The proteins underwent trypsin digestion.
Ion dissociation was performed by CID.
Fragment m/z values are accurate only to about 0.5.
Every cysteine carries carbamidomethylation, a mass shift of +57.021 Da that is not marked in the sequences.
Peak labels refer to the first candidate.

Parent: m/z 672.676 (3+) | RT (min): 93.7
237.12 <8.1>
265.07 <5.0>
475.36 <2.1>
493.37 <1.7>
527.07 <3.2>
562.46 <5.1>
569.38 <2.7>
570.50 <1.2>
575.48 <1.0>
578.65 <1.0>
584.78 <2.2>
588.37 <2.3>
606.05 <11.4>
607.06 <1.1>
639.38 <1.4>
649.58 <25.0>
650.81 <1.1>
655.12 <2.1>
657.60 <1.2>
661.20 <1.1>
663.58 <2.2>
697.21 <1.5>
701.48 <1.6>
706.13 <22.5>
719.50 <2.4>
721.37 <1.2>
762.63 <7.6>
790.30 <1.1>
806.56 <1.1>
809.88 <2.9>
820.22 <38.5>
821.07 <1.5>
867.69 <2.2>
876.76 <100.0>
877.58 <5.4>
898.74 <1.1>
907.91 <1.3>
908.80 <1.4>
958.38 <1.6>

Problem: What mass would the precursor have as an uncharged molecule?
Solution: The calculation (m/z − 1.00728) × 3 returns 2015.006 Da.

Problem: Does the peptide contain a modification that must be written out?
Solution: No, nothing to report.

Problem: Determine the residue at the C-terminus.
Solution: Arginine, symbol R.

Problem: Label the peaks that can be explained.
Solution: 527.07: y10²⁺, 562.46: y11²⁺ +A, 606.05: y12²⁺ +S, 649.58: y13²⁺ +S, 706.13: y14²⁺ +L, 762.63: y15²⁺ +L, 820.22: y16²⁺ +D, 876.76: y17²⁺ +I, 584.78: y17³⁺, 265.07: b2 +TY, 719.50: b6, 867.69: y17-H2O²⁺, 588.37: b5-H2O, 237.12: a2

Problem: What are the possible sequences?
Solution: TYIDLLSSASSQNVGHAPR
Reliability: 99%